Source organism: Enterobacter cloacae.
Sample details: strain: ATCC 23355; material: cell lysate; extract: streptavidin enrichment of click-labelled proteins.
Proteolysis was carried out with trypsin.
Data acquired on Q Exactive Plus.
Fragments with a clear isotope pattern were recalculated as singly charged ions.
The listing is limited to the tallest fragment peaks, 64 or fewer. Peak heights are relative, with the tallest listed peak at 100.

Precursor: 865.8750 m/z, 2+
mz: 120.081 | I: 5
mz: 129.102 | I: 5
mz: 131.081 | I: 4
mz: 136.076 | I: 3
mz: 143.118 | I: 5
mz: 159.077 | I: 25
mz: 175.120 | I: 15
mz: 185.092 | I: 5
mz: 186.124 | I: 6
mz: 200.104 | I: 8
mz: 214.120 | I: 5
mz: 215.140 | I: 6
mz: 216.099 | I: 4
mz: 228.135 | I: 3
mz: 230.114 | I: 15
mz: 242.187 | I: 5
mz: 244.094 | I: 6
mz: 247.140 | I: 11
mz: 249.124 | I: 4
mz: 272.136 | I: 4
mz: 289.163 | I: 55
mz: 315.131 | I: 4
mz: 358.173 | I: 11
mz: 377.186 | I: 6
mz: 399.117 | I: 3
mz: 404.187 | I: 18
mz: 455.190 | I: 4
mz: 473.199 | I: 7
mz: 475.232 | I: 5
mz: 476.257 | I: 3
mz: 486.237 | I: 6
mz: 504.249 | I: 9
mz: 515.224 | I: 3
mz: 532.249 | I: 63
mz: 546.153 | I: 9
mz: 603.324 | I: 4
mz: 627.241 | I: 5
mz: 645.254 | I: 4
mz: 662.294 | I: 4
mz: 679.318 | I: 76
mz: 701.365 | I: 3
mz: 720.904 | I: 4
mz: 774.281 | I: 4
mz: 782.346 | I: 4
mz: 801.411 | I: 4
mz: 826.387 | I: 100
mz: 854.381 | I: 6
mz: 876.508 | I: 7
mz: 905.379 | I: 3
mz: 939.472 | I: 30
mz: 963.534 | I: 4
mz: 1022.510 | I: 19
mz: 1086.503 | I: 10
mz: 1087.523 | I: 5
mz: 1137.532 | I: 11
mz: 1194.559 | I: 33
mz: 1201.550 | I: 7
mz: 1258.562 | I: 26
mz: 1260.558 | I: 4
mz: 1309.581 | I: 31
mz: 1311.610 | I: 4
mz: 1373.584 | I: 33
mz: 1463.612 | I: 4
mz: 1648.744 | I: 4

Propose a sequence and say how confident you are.
TGAQDGDM[Oxidation]IFFGADNR, probability 99%

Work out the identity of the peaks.
120.081 -> immonium F | 131.081 -> a2 | 159.077 -> b2 | 175.120 -> y1 | 200.104 -> int. AQ | 216.099 -> int. QD-28 | 230.114 -> b3 | 244.094 -> int. QD | 272.136 -> y2-17 | 289.163 -> y2 | 315.131 -> int. AQD | 358.173 -> b4 | 404.187 -> y3 | 455.190 -> b5-18 | 473.199 -> b5 | 475.232 -> y4 | 515.224 -> y5-17 | 532.249 -> y5 | 627.241 -> b7-18 | 645.254 -> b7 | 662.294 -> y6-17 | 679.318 -> y6 | 774.281 -> b8-18 | 826.387 -> y7 | 939.472 -> y8 | 1022.510 -> y9-64 | 1086.503 -> y9 | 1137.532 -> y10-64 | 1194.559 -> y11-64 | 1258.562 -> y11 | 1309.581 -> y12-64 | 1373.584 -> y12

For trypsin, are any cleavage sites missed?
Zero missed sites.

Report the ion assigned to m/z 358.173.
What appears at m/z 358.173 is b4, namely the first 4 residues (TGAQ), charge 1+.